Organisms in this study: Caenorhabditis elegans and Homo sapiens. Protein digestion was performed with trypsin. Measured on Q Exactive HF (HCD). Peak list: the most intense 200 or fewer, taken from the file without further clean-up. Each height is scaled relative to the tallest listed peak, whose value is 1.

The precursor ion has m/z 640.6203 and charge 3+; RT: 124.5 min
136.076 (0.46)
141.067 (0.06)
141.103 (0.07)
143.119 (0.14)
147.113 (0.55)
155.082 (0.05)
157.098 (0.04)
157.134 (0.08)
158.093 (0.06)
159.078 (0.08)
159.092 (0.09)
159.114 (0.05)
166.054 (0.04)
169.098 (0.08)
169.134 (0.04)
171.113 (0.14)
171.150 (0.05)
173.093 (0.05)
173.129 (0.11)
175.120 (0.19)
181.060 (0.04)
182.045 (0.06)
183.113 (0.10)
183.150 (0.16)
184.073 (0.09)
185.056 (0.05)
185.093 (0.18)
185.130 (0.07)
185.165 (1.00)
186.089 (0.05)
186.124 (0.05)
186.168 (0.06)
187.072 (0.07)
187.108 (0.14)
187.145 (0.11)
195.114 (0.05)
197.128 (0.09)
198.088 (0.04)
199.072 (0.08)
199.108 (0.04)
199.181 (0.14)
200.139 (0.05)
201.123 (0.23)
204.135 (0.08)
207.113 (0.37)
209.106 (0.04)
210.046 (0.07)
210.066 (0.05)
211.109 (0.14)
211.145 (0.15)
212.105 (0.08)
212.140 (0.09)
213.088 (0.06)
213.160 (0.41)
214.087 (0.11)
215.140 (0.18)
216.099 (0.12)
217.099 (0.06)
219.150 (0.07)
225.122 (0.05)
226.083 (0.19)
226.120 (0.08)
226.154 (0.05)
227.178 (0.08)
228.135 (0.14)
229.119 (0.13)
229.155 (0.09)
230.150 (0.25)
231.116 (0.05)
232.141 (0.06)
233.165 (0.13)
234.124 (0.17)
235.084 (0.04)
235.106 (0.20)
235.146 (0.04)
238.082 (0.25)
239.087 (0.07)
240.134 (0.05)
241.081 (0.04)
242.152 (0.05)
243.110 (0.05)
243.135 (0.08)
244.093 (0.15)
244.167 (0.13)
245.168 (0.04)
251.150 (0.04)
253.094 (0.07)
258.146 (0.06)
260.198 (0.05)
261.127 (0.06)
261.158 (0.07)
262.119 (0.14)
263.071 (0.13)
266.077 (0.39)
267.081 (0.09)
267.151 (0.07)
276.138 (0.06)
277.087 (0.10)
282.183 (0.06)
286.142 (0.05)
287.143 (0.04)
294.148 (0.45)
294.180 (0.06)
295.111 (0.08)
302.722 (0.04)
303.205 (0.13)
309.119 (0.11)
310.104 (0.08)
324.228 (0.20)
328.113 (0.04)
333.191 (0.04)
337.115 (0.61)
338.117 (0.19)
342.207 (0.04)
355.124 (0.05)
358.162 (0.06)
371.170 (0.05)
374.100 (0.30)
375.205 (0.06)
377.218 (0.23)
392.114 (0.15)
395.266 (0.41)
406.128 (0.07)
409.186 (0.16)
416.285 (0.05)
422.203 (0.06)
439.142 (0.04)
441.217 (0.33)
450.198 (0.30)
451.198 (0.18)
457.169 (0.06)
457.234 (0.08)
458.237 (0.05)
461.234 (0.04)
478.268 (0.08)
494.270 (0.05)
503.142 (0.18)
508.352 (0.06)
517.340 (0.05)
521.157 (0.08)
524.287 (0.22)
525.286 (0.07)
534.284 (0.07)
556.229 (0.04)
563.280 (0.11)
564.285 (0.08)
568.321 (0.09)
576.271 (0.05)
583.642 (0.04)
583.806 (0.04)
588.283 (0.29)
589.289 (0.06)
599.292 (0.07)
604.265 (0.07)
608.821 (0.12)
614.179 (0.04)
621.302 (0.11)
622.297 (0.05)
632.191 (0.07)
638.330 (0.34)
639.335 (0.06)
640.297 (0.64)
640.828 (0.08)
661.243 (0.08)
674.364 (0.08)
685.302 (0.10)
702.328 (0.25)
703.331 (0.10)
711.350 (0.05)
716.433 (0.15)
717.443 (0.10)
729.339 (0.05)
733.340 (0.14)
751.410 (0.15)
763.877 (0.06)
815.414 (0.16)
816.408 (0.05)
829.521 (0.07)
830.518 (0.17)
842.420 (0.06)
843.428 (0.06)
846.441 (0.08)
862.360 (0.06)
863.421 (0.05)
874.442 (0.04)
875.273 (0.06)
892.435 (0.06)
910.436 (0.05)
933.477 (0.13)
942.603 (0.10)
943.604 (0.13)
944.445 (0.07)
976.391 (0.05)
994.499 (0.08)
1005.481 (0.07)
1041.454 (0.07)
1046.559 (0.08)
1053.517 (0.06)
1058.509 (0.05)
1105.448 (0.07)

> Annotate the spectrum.
| m/z | ion |
|---|---|
| 147.113 | y1+ |
| 185.165 | a2+ |
| 186.168 | a2+ 13C |
| 213.160 | b2+ |
| 230.150 | y2-CH4SO+ |
| 276.138 | y2-H2O+ |
| 294.148 | y2+ |
| 342.207 | b3+ |
| 358.162 | internal IED |
| 374.100 | internal EDM[Oxidation]-H2O |
| 375.205 | internal LNF |
| 377.218 | y3-CH4SO+ |
| 392.114 | internal EDM[Oxidation] |
| 406.128 | internal M[Oxidation]EE |
| 409.186 | internal NFF |
| 441.217 | y3+ |
| 457.234 | b4+ |
| 458.237 | b4+ 13C |
| 521.157 | internal EDM[Oxidation]E |
| 524.287 | y4-CH4SO+ |
| 525.286 | y4-CH4SO+ 13C |
| 576.271 | a5+ |
| 588.283 | y4+ |
| 589.289 | y4+ 13C |
| 604.265 | b5+ |
| 638.330 | y5-CH4SO+ |
| 639.335 | y5-CH4SO+ 13C |
| 685.302 | y5-NH3+ |
| 702.328 | y5+ |
| 703.331 | y5+ 13C |
| 751.410 | y6-CH4SO+ |
| 815.414 | y6+ |
| 862.360 | b7+ |
| 944.445 | y7+ |
| 976.391 | b8+ |
| 994.499 | y8-CH4SO+ |
| 1058.509 | y8+ |
| 1105.448 | b9+ |

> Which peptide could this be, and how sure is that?
VIEDM[Oxidation]EENELNFFM[Oxidation]K
ID confidence: 99%

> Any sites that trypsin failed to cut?
No, none.

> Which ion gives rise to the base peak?
The signal at m/z 185.165 is annotated a2+: the first 2 residues (VI), charge 1+, minus CO.